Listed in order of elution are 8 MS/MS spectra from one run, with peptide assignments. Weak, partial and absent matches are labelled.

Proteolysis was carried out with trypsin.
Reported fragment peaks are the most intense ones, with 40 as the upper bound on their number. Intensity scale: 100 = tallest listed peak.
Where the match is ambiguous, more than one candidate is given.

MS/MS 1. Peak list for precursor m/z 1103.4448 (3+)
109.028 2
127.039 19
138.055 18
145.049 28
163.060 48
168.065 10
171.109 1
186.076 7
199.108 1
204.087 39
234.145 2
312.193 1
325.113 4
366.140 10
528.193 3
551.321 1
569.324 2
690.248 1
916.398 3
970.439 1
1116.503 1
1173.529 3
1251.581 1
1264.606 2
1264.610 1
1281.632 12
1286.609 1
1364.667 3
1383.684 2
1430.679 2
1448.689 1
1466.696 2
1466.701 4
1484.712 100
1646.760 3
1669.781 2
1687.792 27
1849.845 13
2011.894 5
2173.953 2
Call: TPIGTVSYN[Glycan:HexNAc2Hex10]DSK
Certainty: 90%
PTMs: an N-glycan of composition HexNAc2Hex10 on N9
Bond coverage: 4 of 11
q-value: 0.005
Peak identities:
234.145  y2
970.439  y9
199.108  b2
312.193  b3
569.324  b6
551.321  b6-18
171.109  a2
138.055  oxonium HexNAc fragment
168.065  oxonium HexNAc-2H2O
186.076  oxonium HexNAc-H2O
204.087  oxonium HexNAc
366.140  oxonium HexHexNAc
528.193  oxonium Hex2HexNAc
1281.632  Y0
1484.712  Y1
1687.792  Y2
1849.845  Y3
2011.894  Y4
2173.953  Y5

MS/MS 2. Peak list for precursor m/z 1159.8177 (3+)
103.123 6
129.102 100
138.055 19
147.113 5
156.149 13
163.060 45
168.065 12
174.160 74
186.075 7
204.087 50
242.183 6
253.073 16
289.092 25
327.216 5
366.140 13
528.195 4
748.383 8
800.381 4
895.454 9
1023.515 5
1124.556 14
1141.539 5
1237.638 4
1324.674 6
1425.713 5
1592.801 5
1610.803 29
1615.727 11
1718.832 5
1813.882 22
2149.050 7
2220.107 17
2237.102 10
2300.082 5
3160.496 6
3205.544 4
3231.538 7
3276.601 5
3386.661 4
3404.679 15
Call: N[Glycan:HexNAc2Hex9]ATSLTQFSADSLQK with an M+2 precursor
Certainty: 90%
PTMs: an N-glycan of composition HexNAc2Hex9 on N1
Bond coverage: 8 of 14
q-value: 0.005
Peak identities:
147.113  y1
748.383  y7
895.454  y8
1023.515  y9
1124.556  y10
1237.638  y11
1324.674  y12
1425.713  y13
129.102  y1-18
138.055  oxonium HexNAc fragment
168.065  oxonium HexNAc-2H2O
186.075  oxonium HexNAc-H2O
204.087  oxonium HexNAc
366.140  oxonium HexHexNAc
528.195  oxonium Hex2HexNAc
1610.803  Y0
1813.882  Y1

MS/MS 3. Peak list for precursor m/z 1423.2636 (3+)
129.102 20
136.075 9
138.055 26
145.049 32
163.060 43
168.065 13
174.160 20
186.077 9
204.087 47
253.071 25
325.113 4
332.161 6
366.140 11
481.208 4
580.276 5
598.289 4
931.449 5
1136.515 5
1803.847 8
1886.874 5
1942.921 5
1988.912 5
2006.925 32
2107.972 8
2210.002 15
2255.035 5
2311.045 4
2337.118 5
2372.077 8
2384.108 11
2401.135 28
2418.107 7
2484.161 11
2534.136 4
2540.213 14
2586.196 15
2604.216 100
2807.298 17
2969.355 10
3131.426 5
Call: no peptide assigned

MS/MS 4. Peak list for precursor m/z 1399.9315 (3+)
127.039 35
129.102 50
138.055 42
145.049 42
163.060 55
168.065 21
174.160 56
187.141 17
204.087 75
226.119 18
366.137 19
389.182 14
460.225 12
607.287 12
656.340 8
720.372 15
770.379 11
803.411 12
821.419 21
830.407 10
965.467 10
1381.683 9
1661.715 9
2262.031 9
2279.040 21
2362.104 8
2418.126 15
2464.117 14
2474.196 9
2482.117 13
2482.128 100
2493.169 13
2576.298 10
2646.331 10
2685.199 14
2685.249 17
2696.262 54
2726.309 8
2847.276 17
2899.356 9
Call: no reliable match

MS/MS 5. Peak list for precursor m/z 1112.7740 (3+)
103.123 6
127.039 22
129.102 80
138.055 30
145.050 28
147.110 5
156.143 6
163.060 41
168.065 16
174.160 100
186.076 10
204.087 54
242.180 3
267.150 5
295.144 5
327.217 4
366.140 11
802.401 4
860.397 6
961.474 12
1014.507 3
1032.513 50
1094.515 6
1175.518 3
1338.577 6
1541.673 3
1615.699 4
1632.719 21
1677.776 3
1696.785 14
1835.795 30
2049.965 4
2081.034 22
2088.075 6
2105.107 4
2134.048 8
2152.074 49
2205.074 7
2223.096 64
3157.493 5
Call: FFYSNN[Glycan:HexNAc2Hex8]GSQFYMK with an M+1 precursor
Certainty: 90%
PTMs: an N-glycan of composition HexNAc2Hex8 on N6
Bond coverage: 4 of 12
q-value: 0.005
Peak identities:
147.110  y1
860.397  y7
1175.518  y10
1338.577  y11
295.144  b2
129.102  y1-18
267.150  a2
138.055  oxonium HexNAc fragment
168.065  oxonium HexNAc-2H2O
186.076  oxonium HexNAc-H2O
204.087  oxonium HexNAc
366.140  oxonium HexHexNAc
1632.719  Y0
1835.795  Y1

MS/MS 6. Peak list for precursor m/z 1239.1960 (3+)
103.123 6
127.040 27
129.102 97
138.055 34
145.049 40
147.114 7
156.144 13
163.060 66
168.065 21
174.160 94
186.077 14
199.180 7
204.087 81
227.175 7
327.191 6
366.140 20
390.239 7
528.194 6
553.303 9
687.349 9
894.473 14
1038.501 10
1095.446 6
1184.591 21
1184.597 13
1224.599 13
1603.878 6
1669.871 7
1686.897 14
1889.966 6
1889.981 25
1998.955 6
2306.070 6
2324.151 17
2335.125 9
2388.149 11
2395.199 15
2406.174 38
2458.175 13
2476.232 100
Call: IIYYLSVDN[Glycan:HexNAc2Hex10]STTAVK with an M+2 precursor
Certainty: 90%
PTMs: an N-glycan of composition HexNAc2Hex10 on N9
Bond coverage: 4 of 14
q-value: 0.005
Peak identities:
147.114  y1
227.175  b2
390.239  b3
553.303  b4
129.102  y1-18
199.180  a2
138.055  oxonium HexNAc fragment
168.065  oxonium HexNAc-2H2O
186.077  oxonium HexNAc-H2O
204.087  oxonium HexNAc
366.140  oxonium HexHexNAc
528.194  oxonium Hex2HexNAc
1686.897  Y0
1889.981  Y1

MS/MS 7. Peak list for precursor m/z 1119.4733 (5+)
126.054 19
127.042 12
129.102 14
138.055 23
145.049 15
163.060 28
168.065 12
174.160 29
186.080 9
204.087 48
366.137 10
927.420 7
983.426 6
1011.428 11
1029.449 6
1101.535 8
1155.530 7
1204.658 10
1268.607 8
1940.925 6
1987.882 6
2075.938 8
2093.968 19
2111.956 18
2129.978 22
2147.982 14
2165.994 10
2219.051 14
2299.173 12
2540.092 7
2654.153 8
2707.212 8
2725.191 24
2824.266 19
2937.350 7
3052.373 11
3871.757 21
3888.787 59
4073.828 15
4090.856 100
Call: unidentified

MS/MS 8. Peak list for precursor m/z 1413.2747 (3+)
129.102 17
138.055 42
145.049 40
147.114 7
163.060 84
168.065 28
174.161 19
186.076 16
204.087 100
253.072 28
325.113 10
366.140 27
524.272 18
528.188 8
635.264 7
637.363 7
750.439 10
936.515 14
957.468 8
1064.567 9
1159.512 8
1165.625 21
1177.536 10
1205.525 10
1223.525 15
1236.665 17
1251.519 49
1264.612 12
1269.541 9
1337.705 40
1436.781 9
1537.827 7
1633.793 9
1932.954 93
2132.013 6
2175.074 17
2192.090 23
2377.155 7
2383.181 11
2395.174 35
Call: YVYNDTVTATQWLIDYVK, glycosylated (about 2044 Da of glycan, composition uncertain), taking the precursor as the M+2 isotope peak
Certainty: 90%
Peak identities:
147.114  y1
524.272  y4
637.363  y5
750.439  y6
936.515  y7
1064.567  y8
1165.625  y9
1236.665  y10
1337.705  y11
1436.781  y12
1537.827  y13
129.102  y1-18
138.055  oxonium HexNAc fragment
168.065  oxonium HexNAc-2H2O
186.076  oxonium HexNAc-H2O
204.087  oxonium HexNAc
366.140  oxonium HexHexNAc
528.188  oxonium Hex2HexNAc
2192.090  Y0
2395.174  Y1